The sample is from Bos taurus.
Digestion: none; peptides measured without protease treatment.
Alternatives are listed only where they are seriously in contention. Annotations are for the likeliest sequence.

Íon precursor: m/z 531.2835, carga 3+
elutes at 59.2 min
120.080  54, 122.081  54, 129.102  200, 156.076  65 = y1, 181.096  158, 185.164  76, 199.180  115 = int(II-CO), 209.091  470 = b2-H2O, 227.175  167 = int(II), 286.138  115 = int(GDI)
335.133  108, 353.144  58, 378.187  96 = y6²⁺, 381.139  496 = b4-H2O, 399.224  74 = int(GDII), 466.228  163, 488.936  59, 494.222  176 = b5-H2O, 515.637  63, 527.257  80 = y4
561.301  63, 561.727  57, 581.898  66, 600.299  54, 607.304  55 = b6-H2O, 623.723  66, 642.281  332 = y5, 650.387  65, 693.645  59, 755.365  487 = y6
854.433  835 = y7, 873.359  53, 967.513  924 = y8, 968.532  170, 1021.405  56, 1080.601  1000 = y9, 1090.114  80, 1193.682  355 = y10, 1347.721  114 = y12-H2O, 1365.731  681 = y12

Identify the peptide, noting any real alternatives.
EPGDIIIVLDQKDH
Estimated probability: 99%

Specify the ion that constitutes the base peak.
m/z 1080.601 represents y9, namely the last 9 residues (IIVLDQKDH), charge 1+.

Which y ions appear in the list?
y1, y4, y5, y6, y7, y8, y9, y10 and y12.

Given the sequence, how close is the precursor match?
With a calculated m/z of 531.2824, the error comes to +2.1 ppm.